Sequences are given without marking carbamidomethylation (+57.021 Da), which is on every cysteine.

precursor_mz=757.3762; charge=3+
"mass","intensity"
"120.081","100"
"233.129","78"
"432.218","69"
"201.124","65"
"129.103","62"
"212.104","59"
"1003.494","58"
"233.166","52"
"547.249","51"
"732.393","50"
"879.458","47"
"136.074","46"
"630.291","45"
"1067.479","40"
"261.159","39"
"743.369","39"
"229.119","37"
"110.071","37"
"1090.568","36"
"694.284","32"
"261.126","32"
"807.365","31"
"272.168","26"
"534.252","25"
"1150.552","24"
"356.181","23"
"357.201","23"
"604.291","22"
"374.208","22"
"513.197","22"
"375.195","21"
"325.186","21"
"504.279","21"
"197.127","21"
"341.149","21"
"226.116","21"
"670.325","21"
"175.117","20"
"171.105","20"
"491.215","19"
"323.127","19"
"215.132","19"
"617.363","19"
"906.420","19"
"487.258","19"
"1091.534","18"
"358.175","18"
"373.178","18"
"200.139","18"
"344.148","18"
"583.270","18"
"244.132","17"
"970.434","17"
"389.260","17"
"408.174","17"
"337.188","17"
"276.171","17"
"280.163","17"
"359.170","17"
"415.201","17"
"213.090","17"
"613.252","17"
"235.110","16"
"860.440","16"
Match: FKLDLDFPNLPYLM[+15.9949]DGNNK
Confidence in the match: confident
Modified residues: oxidation on M14
Molecular formula: C104H156N24O31S
Matched intensity: 49%
Cleavages seen: 15 of 18
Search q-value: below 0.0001
Source protein: Glutathione S-transferase (GSTM3, G1SXQ0)
Location: 109-127
Protein's organism: Oryctolagus cuniculus
Neutral mass: 2269.107 Da
Residues the ladder does not order: F1-K2, P8-N9, N18-K19
Annotation:
y2 +NK	261.16
y3 +N	375.20
y4 +G	432.22
y5 +D	547.25
y6 +M[+15.9949]	694.28
y7 +L	807.37
y8 +Y	970.43
y9 +P	1067.48
y9^2	534.25
b2 +FK	276.17
b3 +L	389.26
b4 +D	504.28
b5 +L	617.36
b6 +D	732.39
b7 +F	879.46
b9 +PN	1090.57
y1-H2O	129.10
y2-NH3	244.13
y3-NH3	358.18
y4-NH3	415.20
y7-CH4SO	743.37
b4-NH3	487.26
internal PNL	325.19
internal DLD	344.15
internal FPN	359.17
internal LPY	374.21
internal DLDF	491.22
F immonium	120.08
Y immonium	136.07

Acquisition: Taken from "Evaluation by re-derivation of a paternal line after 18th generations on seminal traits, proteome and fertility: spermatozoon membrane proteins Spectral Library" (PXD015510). Material from Oryctolagus cuniculus cuniculus was analysed. Conditions of this sample: strain: paternal line R; material: spermatozoa. Digestion enzyme: trypsin. For these measurements the instrument was TripleTOF 5600.